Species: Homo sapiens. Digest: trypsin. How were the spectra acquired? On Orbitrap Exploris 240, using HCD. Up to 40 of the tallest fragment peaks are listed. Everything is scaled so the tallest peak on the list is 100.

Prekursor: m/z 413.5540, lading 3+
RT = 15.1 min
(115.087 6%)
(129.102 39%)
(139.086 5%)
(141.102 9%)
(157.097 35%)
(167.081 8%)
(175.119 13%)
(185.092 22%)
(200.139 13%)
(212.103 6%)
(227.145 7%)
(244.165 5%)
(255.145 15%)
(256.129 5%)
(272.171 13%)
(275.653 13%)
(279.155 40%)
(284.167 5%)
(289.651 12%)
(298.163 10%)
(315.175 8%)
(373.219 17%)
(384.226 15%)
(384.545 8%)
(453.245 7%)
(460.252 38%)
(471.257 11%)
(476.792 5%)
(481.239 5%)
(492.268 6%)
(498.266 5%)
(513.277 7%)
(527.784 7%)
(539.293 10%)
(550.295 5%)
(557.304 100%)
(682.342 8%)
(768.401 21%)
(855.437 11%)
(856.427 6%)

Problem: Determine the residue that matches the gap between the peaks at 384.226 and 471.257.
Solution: The match is serine (S): gap 87.031, residue mass 87.032.

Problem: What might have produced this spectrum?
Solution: SPAKSPNPSTPR
Probability: 0.99

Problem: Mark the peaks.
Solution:
157.10 → a2
167.08 → b2-H2O
175.12 → y1
185.09 → b2
200.14 → internal-AK
212.10 → internal-PN
255.15 → y2-NH3
256.13 → b3
272.17 → y2
275.65 → b6-H2O++
279.16 → y5++
373.22 → y3
384.23 → b4
384.55 → y11+++
453.25 → b5-H2O
460.25 → y4
471.26 → b5
492.27 → y9++
527.78 → y10++
539.29 → y5-H2O
550.30 → b6-H2O
557.30 → y5
768.40 → y7
855.44 → y8